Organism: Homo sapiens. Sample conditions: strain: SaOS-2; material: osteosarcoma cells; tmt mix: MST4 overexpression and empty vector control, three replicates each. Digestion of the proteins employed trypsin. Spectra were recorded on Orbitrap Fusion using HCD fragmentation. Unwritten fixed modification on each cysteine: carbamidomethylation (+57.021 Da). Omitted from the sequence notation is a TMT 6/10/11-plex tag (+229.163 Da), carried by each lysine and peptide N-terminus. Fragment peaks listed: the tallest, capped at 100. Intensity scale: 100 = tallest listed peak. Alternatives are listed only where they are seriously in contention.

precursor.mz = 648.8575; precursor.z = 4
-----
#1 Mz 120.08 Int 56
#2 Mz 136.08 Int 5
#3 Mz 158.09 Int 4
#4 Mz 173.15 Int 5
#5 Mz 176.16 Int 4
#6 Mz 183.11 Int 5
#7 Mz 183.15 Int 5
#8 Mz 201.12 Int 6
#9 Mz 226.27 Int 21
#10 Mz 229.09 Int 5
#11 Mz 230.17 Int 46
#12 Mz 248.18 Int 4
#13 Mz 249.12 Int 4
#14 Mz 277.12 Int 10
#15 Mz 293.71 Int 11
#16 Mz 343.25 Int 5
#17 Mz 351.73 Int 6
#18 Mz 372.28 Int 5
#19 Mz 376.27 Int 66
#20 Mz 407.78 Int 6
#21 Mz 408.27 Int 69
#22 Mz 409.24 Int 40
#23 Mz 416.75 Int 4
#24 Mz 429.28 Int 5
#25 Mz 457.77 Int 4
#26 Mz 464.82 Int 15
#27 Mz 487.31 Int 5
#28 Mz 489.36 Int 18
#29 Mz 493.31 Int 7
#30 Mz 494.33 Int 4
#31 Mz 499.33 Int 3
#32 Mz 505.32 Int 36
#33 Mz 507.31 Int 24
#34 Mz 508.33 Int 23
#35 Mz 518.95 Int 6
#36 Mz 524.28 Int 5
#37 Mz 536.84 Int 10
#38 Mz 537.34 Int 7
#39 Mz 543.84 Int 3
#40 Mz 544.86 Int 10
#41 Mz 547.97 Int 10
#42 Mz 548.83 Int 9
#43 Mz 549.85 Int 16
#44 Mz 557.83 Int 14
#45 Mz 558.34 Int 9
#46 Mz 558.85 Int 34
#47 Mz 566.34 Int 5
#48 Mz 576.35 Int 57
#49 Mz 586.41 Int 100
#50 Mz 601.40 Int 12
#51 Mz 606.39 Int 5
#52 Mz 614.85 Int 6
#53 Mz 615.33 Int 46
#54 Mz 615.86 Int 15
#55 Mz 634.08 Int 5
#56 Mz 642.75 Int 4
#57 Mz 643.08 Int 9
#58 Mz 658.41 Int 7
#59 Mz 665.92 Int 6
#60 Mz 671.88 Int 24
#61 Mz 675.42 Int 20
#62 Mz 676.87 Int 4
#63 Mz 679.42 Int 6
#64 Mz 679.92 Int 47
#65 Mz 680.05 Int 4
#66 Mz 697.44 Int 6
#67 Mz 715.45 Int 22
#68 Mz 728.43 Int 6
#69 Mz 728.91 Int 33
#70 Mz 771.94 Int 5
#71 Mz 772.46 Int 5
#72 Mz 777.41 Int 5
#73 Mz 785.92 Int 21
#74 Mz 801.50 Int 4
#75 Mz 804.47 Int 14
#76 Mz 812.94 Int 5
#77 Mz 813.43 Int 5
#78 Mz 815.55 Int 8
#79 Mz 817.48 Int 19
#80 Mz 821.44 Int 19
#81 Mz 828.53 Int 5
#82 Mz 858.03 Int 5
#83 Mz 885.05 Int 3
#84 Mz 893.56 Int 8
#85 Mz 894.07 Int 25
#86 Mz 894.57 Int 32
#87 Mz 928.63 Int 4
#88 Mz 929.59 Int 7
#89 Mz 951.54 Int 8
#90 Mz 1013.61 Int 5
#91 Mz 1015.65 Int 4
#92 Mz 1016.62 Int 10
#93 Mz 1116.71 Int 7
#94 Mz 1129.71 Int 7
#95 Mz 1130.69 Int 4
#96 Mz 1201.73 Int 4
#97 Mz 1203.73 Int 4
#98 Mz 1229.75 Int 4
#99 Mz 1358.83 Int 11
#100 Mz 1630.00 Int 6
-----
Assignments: y1 +K (376.27) | y2 +E (505.32) | y3 +A (576.35) | y4 +V (675.42) | y5 +E (804.47) | y6 +F (951.54) | b2^2+ +KD (351.73) | b3 +D (817.48) | b3^2+ (409.24) | b4^2+ +P (457.77) | b5 +V (1013.61) | b5^2+ (507.31) | b6^2+ +T (557.83) | b8^2+ +N[+0.9840]L (671.88) | b9^2+ +N (728.91) | b10^2+ +N (785.92) | b11^2+ +A (821.44) | y2-H2O (487.31) | y3-H2O (558.34) | b6-H2O^2+ (548.83) | b10-NH3^2+ (777.41) | b11-NH3^2+ (812.94) | imm. F (120.08) | intact tag (230.17)
What it could be:
  KDDPVTN[+0.9840]LNNAFEVAEK 90%
  KDDPVTNLN[+0.9840]NAFEVAEK 5%
Positional isomers that this scan does not fully resolve.
PTMs: deamidation on N7; Molecular formula: C106[13C]12H189N24[15N]3O37; Monoisotopic mass: 2591.4051 Da; Error: -1.6 ppm; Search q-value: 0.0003; Observed mass: 2591.401 Da; Residues the ladder does not order: K1-D2, N7-L8